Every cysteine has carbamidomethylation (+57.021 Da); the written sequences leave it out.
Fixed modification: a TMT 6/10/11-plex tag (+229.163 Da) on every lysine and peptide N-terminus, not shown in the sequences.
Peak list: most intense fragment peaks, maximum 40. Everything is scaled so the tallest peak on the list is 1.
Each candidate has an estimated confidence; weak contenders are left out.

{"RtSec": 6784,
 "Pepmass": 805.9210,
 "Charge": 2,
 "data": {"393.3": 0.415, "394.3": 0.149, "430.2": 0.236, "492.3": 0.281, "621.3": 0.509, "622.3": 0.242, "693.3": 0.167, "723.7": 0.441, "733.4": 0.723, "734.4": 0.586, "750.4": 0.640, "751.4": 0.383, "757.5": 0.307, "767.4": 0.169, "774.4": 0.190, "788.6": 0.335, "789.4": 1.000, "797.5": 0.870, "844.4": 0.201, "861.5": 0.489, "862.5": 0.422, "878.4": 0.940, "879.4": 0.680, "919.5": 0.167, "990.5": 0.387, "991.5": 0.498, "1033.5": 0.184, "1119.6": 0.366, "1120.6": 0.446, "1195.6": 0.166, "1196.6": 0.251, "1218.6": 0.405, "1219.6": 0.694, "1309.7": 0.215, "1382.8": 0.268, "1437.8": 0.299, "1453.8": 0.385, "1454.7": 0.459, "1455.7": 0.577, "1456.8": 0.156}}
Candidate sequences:
1. YVEEQPGYLQR, probability 0.99
Modified residues: only the fixed ones
Formula: C70[13C]4H112N17[15N]O22
Calculated monoisotopic mass: 1609.8303 Da
Matched intensity: 43%
Bonds covered: 6 of 10
Neutral mass: 1609.827 Da
Order taken from the database: P6-Y8, L9-R11
Peak assignments: 733.4 y6, 861.5 y7, 990.5 y8, 1119.6 y9, 1218.6 y10, 393.3 b1, 492.3 b2, 621.3 b3, 750.4 b4, 878.4 b5, 1195.6 b8, 844.4 y7-NH3, 394.3 b1 M+1, 622.3 b3 M+1, 751.4 b4 M+1, 879.4 b5 M+1

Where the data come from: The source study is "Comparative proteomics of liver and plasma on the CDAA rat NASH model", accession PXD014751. In terms of species, the sample is from Rattus norvegicus. Recorded for this sample: strain: Han Wistar (RjHan:WI); time: 12 weeks on diet; diet: CDAA and CSAA animals mixed in one TMT plex. Digestion protease: trypsin. How were the spectra acquired? On Orbitrap Fusion Lumos, using CID. Fragments were measured at unit resolution, so match them within 0.5 m/z.